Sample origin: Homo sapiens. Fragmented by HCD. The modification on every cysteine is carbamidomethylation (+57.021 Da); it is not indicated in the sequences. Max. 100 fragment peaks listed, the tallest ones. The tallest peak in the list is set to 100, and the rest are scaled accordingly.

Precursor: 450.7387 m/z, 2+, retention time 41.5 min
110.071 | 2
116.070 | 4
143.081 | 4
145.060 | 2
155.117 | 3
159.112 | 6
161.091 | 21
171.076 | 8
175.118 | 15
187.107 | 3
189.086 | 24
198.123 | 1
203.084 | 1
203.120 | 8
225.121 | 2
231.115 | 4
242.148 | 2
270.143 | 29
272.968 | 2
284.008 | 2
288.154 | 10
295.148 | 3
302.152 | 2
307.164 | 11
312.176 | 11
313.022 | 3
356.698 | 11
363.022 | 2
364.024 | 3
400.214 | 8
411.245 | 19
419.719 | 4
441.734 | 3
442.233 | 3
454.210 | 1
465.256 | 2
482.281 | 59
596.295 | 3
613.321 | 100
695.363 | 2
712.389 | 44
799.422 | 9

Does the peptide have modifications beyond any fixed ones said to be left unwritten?
No reportable modification.

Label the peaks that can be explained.
110.071: imm(H), 159.112: internal SV-CO, 161.091: a2, 171.076: b2-H2O, 175.118: y1, 187.107: internal SV, 189.086: b2, 203.084: internal MA, 203.120: internal VM-CO, 231.115: internal VM, 270.143: b3-H2O, 288.154: b3, 295.148: y2-NH3, 302.152: internal VMA, 307.164: y5^2, 312.176: y2, 356.698: y6^2, 400.214: y7^2, 411.245: y3, 441.734: p-H2O^2, 442.233: p-H2O^2 isotope, 465.256: y4-NH3, 482.281: y4, 596.295: y5-NH3, 613.321: y5, 695.363: y6-NH3, 712.389: y6, 799.422: y7

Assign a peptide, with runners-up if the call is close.
TSVMAVHR
Certainty: 99%

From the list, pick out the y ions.
y1, y2, y3, y4, y5, y6 and y7.